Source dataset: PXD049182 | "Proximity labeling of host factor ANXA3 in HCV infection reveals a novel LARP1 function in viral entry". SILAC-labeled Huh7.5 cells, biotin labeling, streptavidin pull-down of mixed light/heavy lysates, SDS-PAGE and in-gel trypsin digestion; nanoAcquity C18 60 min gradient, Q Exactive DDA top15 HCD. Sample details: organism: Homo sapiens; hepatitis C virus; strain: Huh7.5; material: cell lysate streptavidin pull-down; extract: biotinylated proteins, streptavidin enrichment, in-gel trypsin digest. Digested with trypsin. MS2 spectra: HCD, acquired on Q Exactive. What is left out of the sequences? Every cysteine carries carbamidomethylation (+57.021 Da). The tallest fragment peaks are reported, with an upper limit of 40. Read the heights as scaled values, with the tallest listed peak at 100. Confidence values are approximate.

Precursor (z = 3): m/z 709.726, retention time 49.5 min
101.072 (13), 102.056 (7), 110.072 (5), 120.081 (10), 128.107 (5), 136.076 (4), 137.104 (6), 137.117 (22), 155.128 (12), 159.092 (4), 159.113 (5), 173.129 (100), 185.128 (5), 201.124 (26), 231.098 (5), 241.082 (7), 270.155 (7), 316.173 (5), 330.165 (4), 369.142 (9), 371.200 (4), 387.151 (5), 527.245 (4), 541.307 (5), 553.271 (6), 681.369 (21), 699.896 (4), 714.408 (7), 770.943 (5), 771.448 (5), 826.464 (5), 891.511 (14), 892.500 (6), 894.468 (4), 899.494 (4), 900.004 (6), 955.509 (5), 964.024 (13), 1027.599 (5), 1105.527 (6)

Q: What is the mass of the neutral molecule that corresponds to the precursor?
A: Result 2126.156 Da; calc: (m/z − 1.00728) × 3.

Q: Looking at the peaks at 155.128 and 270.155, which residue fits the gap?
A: Here the gap is 115.027, a match for aspartate (D) with its residue mass of 115.027.

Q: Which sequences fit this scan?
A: SIEEQLGTEIK(+8.01)PIPSNIDK(+8.01)
How sure: 0.99
Competing matches: n/a

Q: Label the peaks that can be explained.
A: 155.128 y1, 270.155 y2, 681.369 y6, 891.511 y8, 1027.599 y9, 714.408 y13^2, 770.943 y14^2, 899.494 y16^2, 964.024 y17^2, 201.124 b2, 330.165 b3, 137.117 y1-H2O, 826.464 y15-NH3^2, 955.509 y17-NH3^2, 173.129 a2, 231.098 int TE, 369.142 int EEQ-H2O, 387.151 int EEQ, 527.245 int PSNID, 101.072 imm(Q), 102.056 imm(E), 771.448 y14^2 isotope, 900.004 y16^2 isotope

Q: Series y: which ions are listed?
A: y1, y2, y6, y8, y9, y13, y14, y16 and y17.

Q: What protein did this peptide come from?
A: Probable ATP-dependent RNA helicase DDX6 (DDX6, P26196, Homo sapiens), residues 448 to 466.